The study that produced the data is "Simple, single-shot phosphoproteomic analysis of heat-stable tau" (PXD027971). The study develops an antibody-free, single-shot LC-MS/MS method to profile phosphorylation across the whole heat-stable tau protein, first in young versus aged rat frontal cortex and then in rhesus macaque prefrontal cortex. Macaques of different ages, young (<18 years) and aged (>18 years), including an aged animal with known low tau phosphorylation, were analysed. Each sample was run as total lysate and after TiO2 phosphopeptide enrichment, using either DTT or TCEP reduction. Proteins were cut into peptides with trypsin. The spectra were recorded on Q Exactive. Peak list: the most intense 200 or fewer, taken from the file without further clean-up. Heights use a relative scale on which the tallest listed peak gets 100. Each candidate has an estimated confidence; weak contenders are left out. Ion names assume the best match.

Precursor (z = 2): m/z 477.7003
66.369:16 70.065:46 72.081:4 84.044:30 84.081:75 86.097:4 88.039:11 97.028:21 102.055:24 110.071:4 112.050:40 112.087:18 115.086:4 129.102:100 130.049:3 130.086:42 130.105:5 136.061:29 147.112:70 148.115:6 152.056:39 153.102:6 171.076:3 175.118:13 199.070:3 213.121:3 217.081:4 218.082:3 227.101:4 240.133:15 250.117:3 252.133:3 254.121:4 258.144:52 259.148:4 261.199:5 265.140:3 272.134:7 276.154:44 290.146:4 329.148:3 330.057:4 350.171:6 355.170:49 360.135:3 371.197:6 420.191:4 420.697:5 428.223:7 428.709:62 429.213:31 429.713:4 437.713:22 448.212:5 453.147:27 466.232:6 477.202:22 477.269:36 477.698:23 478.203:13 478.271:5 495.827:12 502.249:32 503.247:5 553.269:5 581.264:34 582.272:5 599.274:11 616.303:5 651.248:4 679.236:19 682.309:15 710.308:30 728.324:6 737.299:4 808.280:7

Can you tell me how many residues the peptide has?
The peptide has 7 residues.

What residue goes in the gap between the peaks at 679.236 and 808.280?
Gap of 129.044 observed, consistent with residue mass 129.043 for glutamate (E).

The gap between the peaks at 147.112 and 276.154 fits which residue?
A difference of 129.042 is observed; it matches glutamate (E), residue mass 129.043.

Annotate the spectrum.
147.112 -> y1+; 276.154 -> y2+; 502.249 -> y4+; 272.134 -> b2+; 453.147 -> b3+; 679.236 -> b5+; 808.280 -> b6+; 129.102 -> y1-H2O+; 130.086 -> y1-NH3+; 258.144 -> y2-H2O+; 371.197 -> y6-H3PO4++; 254.121 -> b2-H2O+; 355.170 -> b3-H3PO4+; 581.264 -> b5-H3PO4+; 710.308 -> b6-H3PO4+; 88.039 -> a1+; 651.248 -> a5+; 428.709 -> parent-H3PO4++; 477.698 -> parent++; 227.101 -> internal-PE; 70.065 -> imm(P); 84.044 -> imm(E-H2O); 84.081 -> imm(K-NH3); 102.055 -> imm(E); 112.087 -> imm(R-NH3); 130.105 -> y1-H2O+ 13C; 148.115 -> y1+ 13C; 259.148 -> y2-H2O+ 13C; 429.213 -> parent-H3PO4++ 13C; 429.713 -> parent-H3PO4++ 13C2; 478.203 -> parent++ 13C; 582.272 -> b5-H3PO4+ 13C

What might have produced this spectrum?
DRT(ph)PEEK
Confidence: very strong

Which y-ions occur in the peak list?
y1, y2 and y4.

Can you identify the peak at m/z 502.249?
The peak at m/z 502.249 is the ion y4+, which here means the last 4 residues (PEEK), charge 1+.

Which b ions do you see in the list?
b2, b3, b5 and b6.

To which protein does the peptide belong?
Microtubule-associated protein 1A (Map1a, P34926, Rattus norvegicus), residues 1458 to 1464; number of other genes with the same peptide: 2.